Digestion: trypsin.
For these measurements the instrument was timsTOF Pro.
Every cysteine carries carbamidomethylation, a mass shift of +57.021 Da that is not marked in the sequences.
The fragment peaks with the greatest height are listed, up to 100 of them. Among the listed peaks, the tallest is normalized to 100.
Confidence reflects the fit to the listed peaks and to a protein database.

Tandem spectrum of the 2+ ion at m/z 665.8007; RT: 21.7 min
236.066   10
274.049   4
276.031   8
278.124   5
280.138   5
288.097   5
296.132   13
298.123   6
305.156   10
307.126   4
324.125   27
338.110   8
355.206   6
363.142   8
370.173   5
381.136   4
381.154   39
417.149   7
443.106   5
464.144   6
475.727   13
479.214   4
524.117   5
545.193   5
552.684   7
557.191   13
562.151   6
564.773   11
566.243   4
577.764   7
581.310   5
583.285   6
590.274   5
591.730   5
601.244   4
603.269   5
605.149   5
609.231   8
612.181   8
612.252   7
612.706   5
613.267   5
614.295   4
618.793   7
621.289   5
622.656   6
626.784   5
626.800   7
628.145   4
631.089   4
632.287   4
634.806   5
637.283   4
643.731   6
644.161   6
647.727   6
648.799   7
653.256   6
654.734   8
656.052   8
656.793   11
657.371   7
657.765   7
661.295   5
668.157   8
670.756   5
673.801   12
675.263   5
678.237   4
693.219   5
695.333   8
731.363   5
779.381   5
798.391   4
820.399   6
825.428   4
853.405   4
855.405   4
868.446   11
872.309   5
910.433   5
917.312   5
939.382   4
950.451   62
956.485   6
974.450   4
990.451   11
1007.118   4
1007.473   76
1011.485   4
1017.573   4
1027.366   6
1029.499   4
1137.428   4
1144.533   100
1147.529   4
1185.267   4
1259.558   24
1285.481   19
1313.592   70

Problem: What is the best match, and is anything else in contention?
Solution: ADHGPSANGMAFR
Match probability: 0.99

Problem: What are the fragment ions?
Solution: a3 at 296.132 | y2-NH3 at 305.156 | b3 at 324.125 | b4-H2O at 363.142 | internal PSAN at 370.173 | b4 at 381.154 | y9(2+) at 475.727 | y12-H2O(2+) at 621.289 | parent-H2O(2+) at 656.793 | y6 at 695.333 | y8 at 853.405 | y9 at 950.451 | y10-NH3 at 990.451 | y10 at 1007.473 | y11 at 1144.533 | y12 at 1259.558

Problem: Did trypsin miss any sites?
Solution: No site was missed.